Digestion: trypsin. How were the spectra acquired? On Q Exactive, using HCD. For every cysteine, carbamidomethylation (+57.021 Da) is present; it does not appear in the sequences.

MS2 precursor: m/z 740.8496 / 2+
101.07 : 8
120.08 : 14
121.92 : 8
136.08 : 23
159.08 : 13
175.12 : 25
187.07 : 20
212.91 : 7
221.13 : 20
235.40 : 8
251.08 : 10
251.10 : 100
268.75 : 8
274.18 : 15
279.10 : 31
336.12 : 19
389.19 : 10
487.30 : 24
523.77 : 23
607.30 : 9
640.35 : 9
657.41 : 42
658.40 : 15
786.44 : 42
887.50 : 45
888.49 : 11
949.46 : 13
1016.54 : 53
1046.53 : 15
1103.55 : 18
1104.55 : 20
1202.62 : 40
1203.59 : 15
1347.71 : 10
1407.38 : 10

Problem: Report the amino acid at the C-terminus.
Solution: The residue is arginine (R).

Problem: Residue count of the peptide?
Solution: A total of 13 residues.

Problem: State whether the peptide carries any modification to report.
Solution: Nope.

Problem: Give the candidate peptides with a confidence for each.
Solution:
* DYGEETEGLNVVR (firm)

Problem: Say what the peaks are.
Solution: 251.10 = a2, 1016.54 = y9, 887.50 = y8, 786.44 = y7, 657.41 = y6, 1202.62 = y11, 279.10 = b2, 175.12 = y1, 487.30 = y4, 136.08 = Y immonium, 187.07 = int. GE, 336.12 = b3, 274.18 = y2, 159.08 = int. GE-CO